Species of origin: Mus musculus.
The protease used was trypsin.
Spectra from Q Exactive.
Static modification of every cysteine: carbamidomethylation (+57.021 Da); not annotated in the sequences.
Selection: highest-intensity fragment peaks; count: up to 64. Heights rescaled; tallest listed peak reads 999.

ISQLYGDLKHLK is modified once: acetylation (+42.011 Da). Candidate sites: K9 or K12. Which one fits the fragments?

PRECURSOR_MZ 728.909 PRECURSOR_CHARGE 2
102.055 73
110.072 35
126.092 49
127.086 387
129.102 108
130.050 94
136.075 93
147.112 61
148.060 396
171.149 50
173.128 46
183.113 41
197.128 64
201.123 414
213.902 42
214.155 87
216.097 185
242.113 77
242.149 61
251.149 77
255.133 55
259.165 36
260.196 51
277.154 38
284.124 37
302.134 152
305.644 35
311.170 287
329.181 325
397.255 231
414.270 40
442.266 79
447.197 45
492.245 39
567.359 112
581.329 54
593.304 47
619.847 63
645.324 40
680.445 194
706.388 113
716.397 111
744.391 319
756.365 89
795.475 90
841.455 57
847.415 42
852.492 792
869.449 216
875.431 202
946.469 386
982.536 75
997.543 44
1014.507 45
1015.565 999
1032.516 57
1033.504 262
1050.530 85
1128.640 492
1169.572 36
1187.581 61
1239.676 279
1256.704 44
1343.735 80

The site is K9: ISQLYGDLK(ac)HLK. Looking at y1 at 147.112, y2 at 260.196 and y3 at 397.255, the match is with K9, not with K12.

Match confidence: very high
Peak assignments:
110.072 imm(H)
126.092 imm(K(ac)-NH3)
129.102 y1-H2O
136.075 imm(Y)
147.112 y1
173.128 a2
183.113 b2-H2O
201.123 b2
214.155 internal QL-CO
216.097 internal SQ
242.149 internal QL
251.149 internal HL
260.196 y2
277.154 internal LY
311.170 b3-H2O
329.181 b3
397.255 y3
414.270 a4
442.266 b4
492.245 internal SQLY
567.359 y4
619.847 y10-H2O++
645.324 b6-NH3
680.445 y5
795.475 y6
852.492 y7
997.543 y8-H2O
1015.565 y8
1128.640 y9
1239.676 y10-NH3
1256.704 y10
1343.735 y11